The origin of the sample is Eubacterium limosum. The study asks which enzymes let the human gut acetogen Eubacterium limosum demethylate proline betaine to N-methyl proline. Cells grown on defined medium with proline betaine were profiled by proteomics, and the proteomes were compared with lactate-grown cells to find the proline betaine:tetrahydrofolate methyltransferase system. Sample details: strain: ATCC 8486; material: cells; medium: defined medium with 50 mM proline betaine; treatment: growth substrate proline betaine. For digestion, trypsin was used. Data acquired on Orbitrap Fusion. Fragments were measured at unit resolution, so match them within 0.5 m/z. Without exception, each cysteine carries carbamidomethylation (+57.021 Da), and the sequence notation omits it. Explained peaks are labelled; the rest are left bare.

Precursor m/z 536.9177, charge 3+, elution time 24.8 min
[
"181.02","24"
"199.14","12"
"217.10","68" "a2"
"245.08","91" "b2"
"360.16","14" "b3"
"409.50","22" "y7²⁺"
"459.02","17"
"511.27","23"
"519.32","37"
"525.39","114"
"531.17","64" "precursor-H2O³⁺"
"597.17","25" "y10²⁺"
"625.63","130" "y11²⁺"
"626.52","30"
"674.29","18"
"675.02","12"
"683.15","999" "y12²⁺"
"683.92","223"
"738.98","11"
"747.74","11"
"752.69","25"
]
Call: DEN(+0.98)GEFVLNEEGKK
Confidence: 65%
Other contenders: DENGEFVLN(+0.98)EEGKK (15%)
Precursor neutral mass: 1607.731 Da